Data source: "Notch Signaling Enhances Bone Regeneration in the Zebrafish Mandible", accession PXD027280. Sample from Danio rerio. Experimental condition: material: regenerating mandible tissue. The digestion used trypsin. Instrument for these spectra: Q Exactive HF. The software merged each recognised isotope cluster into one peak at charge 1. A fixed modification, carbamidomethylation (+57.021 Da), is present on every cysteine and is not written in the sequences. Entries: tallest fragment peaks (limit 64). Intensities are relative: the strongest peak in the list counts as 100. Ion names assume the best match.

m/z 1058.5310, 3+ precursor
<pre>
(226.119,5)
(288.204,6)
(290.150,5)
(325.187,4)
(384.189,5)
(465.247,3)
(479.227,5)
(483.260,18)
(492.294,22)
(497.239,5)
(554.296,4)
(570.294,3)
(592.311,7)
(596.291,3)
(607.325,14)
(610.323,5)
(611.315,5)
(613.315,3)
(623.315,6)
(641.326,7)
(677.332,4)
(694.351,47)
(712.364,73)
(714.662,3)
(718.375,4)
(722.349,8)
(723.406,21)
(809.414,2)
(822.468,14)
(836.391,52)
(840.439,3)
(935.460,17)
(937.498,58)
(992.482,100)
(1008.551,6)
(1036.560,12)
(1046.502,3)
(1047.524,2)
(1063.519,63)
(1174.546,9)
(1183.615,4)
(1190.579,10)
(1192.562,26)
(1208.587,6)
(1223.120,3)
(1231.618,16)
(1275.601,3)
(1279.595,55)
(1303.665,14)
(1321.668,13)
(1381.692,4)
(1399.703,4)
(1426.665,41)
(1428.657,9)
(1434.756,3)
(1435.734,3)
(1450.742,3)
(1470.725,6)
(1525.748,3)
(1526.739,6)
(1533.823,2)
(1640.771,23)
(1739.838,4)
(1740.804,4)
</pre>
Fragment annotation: 288.20 = y2, 492.29 = y4, 607.33 = y5, 722.35 = y6, 836.39 = y7, 935.46 = y8, 992.48 = y9, 1063.52 = y10, 1192.56 = y11, 1279.60 = y12, 1426.67 = y13, 1525.75 = y14, 1640.77 = y15, 1739.84 = y16, 1231.62 = y24^2, 384.19 = b4, 483.26 = b5, 570.29 = b6, 641.33 = b7, 712.36 = b8, 809.41 = b9, 1208.59 = b14, 1321.67 = b15, 1434.76 = b16, 1533.82 = b17, 1046.50 = y10-NH3, 1174.55 = y11-H2O, 1450.74 = y29-H2O^2, 465.25 = b5-H2O, 623.32 = b7-H2O, 694.35 = b8-H2O, 1047.52 = b12-NH3, 1190.58 = b14-H2O, 1303.67 = b15-H2O, 226.12 = int. PQ, 325.19 = int. PQV, 497.24 = int. PPSAGS, 554.30 = int. PQVSAA
Putative IDs:
1) TGPQVSAAPPSAGSLLVDVFSEAGVNDDGFLR: very high, 99%
PTMs: none
Molecular formula: C139H217N37O48
Error: +1.1 ppm
Explained intensity: 78%
Cleavages seen: 22 of 31
Source protein: AP-2 complex subunit alpha (ap2a1, A0AB32TP30)
Precursor neutral mass: 3172.571 Da
Order not shown by the fragments: T1-Q4, P10-S14, G29-F30, L31-R32